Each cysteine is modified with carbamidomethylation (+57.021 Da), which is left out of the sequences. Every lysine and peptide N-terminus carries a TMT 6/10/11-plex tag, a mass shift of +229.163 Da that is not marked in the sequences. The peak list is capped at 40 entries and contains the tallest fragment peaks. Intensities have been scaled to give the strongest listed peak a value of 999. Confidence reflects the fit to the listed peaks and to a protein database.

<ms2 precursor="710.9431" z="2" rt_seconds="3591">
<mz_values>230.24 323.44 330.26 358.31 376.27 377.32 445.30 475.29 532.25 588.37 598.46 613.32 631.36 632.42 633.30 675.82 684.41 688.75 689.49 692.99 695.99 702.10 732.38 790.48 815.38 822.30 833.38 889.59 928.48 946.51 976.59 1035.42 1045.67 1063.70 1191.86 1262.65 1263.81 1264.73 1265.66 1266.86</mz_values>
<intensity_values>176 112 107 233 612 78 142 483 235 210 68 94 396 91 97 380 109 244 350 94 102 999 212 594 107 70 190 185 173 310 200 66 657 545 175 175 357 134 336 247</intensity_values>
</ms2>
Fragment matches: {"376.27": "y1", "475.29": "y2", "588.37": "y3", "689.49": "y4", "790.48": "y5", "889.59": "y6", "976.59": "y7", "1063.70": "y8", "532.25": "b3", "631.36": "b4", "732.38": "b5", "833.38": "b6", "946.51": "b7", "1045.67": "b8", "613.32": "b4-H2O", "815.38": "b6-H2O", "928.48": "b7-H2O", "330.26": "a1", "358.31": "b1 or y1-H2O", "445.30": "b2 or y6²⁺", "702.10": "precursor-H2O²⁺", "377.32": "y1 isotope", "632.42": "b4 isotope"}
Best match: QSSVTTIVK
Match confidence: 0.99
Runners-up: none found
Modifications: only the fixed ones
Calculated mass: 1419.8703 Da
Error: +1.0 ppm
Explained intensity: 71%
Cleavages seen: 8 of 8
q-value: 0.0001
From protein: Osmosensitive cation channel TMEM63C (Tmem63c, Q8CBX0)
Position in protein: 369-377
Observed mass: 1419.872 Da
Residues whose order the peaks leave open: none

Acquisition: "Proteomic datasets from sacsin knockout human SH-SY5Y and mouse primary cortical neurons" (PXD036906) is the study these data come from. The origin of the sample is Mus musculus. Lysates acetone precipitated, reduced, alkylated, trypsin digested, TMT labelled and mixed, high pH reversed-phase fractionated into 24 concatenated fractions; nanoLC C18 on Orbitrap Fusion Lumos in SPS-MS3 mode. Enzyme used for proteolysis: trypsin. Precursors were fragmented using CID. Fragment m/z values are accurate only to about 0.5.